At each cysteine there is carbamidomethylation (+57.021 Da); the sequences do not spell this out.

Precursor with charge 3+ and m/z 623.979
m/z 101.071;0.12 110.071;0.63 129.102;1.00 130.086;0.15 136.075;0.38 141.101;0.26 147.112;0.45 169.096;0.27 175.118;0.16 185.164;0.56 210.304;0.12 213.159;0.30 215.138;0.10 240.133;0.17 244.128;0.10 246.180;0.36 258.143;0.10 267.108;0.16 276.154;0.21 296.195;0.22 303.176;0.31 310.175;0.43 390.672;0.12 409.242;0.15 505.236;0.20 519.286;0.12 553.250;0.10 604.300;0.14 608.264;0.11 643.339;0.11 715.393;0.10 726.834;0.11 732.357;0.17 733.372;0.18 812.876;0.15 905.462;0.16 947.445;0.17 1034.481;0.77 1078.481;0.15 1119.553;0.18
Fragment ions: y1 (147.112), y2 (246.180), b7++ (390.672), b15++ (812.876), y1-H2O (129.102), y1-NH3 (130.086), imm. H (110.071)
Best candidate: ATHEFGHALGLHHTDVK 0.60; else another sequence or form 0.40

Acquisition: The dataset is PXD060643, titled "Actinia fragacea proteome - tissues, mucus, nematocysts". This one is from Actinia fragacea. Proteins were subjected to digestion with trypsin. The mass spectrometer used was Q Exactive HF, with HCD as the fragmentation method.